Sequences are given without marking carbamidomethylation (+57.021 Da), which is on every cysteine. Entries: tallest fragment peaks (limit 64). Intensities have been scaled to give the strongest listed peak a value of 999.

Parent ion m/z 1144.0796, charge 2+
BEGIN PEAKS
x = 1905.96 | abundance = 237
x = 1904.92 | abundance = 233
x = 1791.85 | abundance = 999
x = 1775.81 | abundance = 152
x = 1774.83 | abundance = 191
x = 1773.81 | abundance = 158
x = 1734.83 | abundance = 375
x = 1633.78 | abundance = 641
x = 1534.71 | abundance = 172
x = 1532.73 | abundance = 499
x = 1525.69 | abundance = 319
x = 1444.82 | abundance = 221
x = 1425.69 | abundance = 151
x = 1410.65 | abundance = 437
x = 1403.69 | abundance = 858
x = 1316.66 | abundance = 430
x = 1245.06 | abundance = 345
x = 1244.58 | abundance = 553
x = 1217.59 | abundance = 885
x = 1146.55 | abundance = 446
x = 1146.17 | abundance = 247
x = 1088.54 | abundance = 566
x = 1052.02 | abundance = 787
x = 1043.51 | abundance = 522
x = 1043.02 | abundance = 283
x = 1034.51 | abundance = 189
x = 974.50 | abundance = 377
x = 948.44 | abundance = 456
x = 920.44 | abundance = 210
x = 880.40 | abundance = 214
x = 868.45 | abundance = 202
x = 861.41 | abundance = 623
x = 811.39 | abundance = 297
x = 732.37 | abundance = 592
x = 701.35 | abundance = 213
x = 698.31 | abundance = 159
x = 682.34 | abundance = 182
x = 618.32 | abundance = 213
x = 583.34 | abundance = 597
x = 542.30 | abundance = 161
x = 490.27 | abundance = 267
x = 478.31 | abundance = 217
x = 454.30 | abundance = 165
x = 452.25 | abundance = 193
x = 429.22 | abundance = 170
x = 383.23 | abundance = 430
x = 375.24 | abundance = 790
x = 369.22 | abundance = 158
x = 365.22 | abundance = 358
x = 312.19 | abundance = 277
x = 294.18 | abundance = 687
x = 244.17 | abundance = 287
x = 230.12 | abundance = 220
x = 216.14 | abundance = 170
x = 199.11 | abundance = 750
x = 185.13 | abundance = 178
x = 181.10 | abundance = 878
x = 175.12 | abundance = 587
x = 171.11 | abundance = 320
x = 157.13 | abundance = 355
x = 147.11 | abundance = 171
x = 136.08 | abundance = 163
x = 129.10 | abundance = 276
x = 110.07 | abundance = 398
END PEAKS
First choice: ALPTLGTTESVENLENQDSLR [0.99]
Molecular formula: C95H159N27O38
Theoretical neutral mass: 2286.1339 Da
Precursor error: +4.7 ppm
Share of listed intensity explained: 64%
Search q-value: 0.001
From protein: Cytochrome b-c1 complex reductase subunit, mitochondrial (COR1, A0A1D8PP59)
Residues: 161-181
Taxon: Candida albicans
Order not shown by the fragments: A1-L2, P3-T4, S19-L20
What each peak is:
a_2 157.13
internal LG 171.11
y_1 175.12
internal PT-H2O 181.10
b_2 185.13
internal PT 199.11
internal LPT-H2O 294.18
internal LPT 312.19
b_4-H2O 365.22
internal PTLG 369.22
y_3 375.24
b_4 383.23
b_5-H2O 478.31
y_4 490.27
y_5 618.32
y_6 732.37
y_7 861.41
y_8 974.50
y_19-H2O++ 1043.02
y_19-NH3++ 1043.51
y_19++ 1052.02
y_9 1088.54
y_10 1217.59
y_11 1316.66
y_12 1403.69
y_13 1532.73
y_14 1633.78
y_15 1734.83
y_16-NH3 1774.83
y_16 1791.85
y_17 1904.92

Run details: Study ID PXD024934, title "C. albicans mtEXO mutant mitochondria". Source species: Candida albicans. Sample details: material: isolated mitochondria; extract: FASP trypsin digest. Digested with trypsin. The fragmentation method was HCD, and the measurements were made on LTQ Orbitrap Elite.